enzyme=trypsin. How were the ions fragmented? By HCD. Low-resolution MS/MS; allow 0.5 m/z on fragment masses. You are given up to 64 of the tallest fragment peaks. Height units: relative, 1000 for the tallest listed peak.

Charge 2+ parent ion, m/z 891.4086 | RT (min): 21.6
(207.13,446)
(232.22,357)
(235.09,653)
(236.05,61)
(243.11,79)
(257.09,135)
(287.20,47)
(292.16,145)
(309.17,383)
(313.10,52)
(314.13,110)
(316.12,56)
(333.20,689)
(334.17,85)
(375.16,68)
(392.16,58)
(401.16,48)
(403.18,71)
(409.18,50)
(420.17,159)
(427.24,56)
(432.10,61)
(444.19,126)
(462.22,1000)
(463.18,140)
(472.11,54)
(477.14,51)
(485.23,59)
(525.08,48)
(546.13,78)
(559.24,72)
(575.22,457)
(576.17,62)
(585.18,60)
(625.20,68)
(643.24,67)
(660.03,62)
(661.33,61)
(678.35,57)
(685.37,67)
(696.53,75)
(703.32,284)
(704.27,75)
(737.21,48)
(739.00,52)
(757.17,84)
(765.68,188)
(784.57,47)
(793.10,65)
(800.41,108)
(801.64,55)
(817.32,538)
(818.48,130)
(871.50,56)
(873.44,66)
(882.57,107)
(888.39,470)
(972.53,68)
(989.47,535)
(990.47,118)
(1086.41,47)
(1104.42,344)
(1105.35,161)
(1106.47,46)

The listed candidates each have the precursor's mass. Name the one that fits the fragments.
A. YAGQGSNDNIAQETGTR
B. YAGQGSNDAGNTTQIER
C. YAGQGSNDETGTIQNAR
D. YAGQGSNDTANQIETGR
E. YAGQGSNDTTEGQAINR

Answer: D
Count the b and y ions that match: 9 for A, 8 for B, 8 for C, 15 for D and 9 for E.

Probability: 0.99
Fragment assignments:
| m/z | ion |
|---|---|
| 232.22 | y(2) |
| 333.20 | y(3) |
| 462.22 | y(4) |
| 575.22 | y(5) |
| 703.32 | y(6) |
| 817.32 | y(7) |
| 888.39 | y(8) |
| 989.47 | y(9) |
| 1104.42 | y(10) |
| 235.09 | b(2) |
| 292.16 | b(3) |
| 420.17 | b(4) |
| 477.14 | b(5) |
| 678.35 | b(7) |
| 316.12 | y(3)-NH3 |
| 444.19 | y(4)-H2O |
| 685.37 | y(6)-H2O |
| 800.41 | y(7)-NH3 |
| 871.50 | y(8)-NH3 |
| 972.53 | y(9)-NH3 |
| 1086.41 | y(10)-H2O |
| 403.18 | b(4)-NH3 |
| 546.13 | b(6)-H2O |
| 661.33 | b(7)-NH3 |
| 207.13 | a(2) |
| 392.16 | a(4) |
| 882.57 | precursor-H2O++ |
| 463.18 | y(4) iso1 |
| 576.17 | y(5) iso1 |
| 704.27 | y(6) iso1 |
| 818.48 | y(7) iso1 |
| 990.47 | y(9) iso1 |
| 1105.35 | y(10) iso1 |